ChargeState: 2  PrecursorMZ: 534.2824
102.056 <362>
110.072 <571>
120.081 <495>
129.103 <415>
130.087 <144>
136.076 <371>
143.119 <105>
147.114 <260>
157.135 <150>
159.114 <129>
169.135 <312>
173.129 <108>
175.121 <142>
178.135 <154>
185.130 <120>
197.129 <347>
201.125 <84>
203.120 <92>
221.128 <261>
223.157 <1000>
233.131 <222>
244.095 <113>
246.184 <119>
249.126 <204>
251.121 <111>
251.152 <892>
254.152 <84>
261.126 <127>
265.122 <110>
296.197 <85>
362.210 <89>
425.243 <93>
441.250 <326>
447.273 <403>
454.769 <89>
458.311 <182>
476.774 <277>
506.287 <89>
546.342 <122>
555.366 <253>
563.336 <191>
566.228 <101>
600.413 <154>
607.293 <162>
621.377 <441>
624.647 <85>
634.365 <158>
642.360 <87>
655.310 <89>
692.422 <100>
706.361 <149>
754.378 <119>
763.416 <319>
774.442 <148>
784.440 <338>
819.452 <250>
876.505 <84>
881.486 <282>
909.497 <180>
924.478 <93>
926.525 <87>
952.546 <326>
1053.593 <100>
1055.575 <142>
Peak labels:
  175.121 y1 +R
  607.293 y5
  706.361 y6 +V
  819.452 y7 +L
  249.126 b2 +TF
  362.210 b3 +L
  642.360 y6-CH4SO
  221.128 a2
  102.056 imm(E)
  120.081 imm(F)
Hits: {"TFLVEVM[+15.9949]GR": 0.90}
Chemical formula: C47H78N12O14S
Bond coverage: 4 of 8
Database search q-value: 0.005
Protein match: ATP-dependent 6-phosphofructokinase (pfkA, A0A8S0Y2V6)
Position in protein: 167-175
Probably co-isolated: IASLYTPYHPAVLR (3+, m/z 534.30): b2 185.130, y4 458.311, y5 555.366, y6 692.422, y8 952.546, y9 1053.593

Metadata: The sample originates from Acididesulfobacillus acetoxydans. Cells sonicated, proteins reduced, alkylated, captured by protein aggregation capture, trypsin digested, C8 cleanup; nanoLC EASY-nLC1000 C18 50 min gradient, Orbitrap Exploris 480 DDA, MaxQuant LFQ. Experimental condition: strain: DSM 29876; material: cells; medium: anoxic basal medium with glycerol and yeast extract; time: mid-exponential phase; treatment: nitrate as electron acceptor (20 mM nitrate). The digest was prepared with trypsin. Instrument used: Orbitrap Exploris 480. Fragmentation used: HCD.